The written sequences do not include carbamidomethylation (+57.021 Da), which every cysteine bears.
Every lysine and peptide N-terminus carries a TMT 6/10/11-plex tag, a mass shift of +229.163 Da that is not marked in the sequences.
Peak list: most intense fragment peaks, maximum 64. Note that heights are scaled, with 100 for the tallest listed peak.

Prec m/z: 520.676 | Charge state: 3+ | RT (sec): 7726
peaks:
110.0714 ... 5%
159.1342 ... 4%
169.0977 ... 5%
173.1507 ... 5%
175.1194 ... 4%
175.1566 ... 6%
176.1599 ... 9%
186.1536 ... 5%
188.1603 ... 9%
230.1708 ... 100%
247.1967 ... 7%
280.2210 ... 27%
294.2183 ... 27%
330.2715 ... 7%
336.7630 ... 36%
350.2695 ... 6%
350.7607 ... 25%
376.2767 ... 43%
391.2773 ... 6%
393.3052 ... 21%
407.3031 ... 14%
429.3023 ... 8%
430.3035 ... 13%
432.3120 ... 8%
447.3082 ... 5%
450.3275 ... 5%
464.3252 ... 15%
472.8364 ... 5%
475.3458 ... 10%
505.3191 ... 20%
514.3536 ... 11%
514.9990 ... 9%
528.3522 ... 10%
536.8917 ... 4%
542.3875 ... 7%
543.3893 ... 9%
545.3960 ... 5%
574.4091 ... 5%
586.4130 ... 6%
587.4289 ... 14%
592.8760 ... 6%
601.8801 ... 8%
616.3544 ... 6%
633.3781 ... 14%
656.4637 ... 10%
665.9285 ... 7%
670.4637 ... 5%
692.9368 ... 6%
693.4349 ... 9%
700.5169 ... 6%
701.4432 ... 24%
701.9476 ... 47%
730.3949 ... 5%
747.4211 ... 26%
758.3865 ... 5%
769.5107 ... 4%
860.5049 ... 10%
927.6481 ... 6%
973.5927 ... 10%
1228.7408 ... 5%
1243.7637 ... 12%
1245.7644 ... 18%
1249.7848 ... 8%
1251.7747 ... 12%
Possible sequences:
1. KLLNQEK - 99%
Matched intensity: 45%
Backbone bonds with an ion: 6 of 6
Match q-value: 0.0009
Protein: ATP-dependent DNA/RNA helicase DHX36 (Dhx36, Q8VHK9)
Position in protein: 139-145
Organism: Mus musculus
Ions assigned: y1 at 376.2767 | y2 at 505.3191 | y3 at 633.3781 | y4 at 747.4211 | y5 at 860.5049 | y6 at 973.5927 | b1 at 587.4289 | b1^2 at 294.2183 | b2 at 700.5169 | b2^2 at 350.7607 | b3^2 at 407.3031 | b4 at 927.6481 | b4^2 at 464.3252 | b5^2 at 528.3522 | b6^2 at 592.8760 | y3-NH3 at 616.3544 | y4-NH3 at 730.3949 | parent-NH3^3 at 514.9990 | cleaved tag at 230.1708

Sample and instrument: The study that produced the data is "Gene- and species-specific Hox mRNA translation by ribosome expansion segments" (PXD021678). The sample originates from Mus musculus. Sample conditions: strain: C3H/10T1/2; material: cell lysate; extract: 4xS1m aptamer RNA pulldown, RNase A eluate. For digestion, trypsin was used. Acquired on LTQ Orbitrap Elite with HCD.